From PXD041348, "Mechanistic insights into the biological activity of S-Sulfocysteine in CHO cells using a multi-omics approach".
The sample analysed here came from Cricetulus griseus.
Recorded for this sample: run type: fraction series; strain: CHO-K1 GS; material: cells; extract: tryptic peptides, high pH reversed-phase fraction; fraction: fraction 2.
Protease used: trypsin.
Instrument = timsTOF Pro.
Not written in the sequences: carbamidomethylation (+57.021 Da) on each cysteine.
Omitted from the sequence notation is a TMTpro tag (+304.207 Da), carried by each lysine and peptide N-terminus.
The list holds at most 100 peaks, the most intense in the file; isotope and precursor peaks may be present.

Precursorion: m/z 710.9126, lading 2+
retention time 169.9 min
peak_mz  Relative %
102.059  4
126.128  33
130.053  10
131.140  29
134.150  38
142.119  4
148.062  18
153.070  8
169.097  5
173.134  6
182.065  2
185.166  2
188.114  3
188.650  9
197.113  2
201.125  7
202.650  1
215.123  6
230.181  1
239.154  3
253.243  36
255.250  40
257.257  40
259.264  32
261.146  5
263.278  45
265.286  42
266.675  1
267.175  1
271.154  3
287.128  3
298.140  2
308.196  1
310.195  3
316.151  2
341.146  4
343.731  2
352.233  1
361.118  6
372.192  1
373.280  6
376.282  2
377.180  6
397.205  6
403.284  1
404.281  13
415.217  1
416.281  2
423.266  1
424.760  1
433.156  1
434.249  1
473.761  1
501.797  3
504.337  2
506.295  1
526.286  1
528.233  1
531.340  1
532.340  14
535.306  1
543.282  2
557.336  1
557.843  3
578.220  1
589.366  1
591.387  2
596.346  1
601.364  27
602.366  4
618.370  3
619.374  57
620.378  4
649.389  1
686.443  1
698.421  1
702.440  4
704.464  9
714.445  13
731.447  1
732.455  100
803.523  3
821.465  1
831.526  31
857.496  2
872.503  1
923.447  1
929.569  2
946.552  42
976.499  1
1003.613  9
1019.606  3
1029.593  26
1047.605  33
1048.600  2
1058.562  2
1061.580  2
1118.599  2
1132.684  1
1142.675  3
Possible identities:
- VQSLVDTILE (prob. 99%)
Mods: only the fixed ones
Monoisotopic mass: 1419.8146 Da
Backbone bonds with an ion: 9 of 9
Organism: Cricetulus griseus
Precursor neutral mass: 1419.811 Da
Specificity: one end was not made by the enzyme
Residues the ladder does not order: none
Labelled peaks:
* 148.062 = y(1)
* 261.146 = y(2)
* 404.281 = b(1)
* 532.340 = b(2)
* 619.374 = b(3)
* 732.455 = b(4)
* 831.526 = b(5)
* 946.552 = b(6)
* 1047.605 = b(7)
* 601.364 = b(3)-18
* 714.445 = b(4)-18
* 1029.593 = b(7)-18
* 1142.675 = b(8)-18
* 376.282 = a(1)
* 504.337 = a(2)
* 591.387 = a(3)
* 704.464 = a(4)
* 1019.606 = a(7)
* 201.125 = int SL
* 298.140 = int VDT-18
* 316.151 = int VDT
* 415.217 = int SLVD
* 126.128 = tag reporter
* 131.140 = tag reporter
* 134.150 = tag reporter
* 602.366 = b(3)-18 iso1
* 620.378 = b(3) iso1
* 1048.600 = b(7) iso1